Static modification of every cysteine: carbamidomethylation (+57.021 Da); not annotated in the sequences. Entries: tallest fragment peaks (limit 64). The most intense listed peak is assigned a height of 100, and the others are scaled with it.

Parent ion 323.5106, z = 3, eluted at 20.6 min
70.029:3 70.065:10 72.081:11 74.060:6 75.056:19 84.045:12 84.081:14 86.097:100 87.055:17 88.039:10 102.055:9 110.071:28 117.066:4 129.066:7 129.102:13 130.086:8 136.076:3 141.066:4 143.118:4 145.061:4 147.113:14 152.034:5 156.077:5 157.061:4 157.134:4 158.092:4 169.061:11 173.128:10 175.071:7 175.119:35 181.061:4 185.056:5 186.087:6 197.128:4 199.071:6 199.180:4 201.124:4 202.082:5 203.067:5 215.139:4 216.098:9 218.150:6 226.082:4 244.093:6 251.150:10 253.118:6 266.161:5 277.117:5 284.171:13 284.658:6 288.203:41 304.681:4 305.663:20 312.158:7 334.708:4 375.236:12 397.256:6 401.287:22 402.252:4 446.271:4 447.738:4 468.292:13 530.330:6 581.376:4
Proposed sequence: SADNIAHLK
P(correct): 0.60
Peaks accounted for: y1²⁺ at 74.06 | immonium K-NH3 at 84.08 | immonium L/I at 86.10 | immonium N at 87.06 | immonium D at 88.04 | immonium H at 110.07 | y1-H2O at 129.10 | y1-NH3 at 130.09 | b2-H2O at 141.07 | y1 at 147.11 | y3 at 397.26 | y4 at 468.29 | y5 at 581.38

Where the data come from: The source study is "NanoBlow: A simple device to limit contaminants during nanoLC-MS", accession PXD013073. The origin of the sample is Mus musculus. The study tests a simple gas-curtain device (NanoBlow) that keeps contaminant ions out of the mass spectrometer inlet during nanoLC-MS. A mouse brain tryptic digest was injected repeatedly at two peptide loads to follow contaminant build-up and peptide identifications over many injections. Recorded for this sample: material: brain tryptic digest; dose: 100 ng peptide injected. Proteins were subjected to digestion with trypsin. Tandem mass spectra were obtained on Q Exactive by means of HCD fragmentation.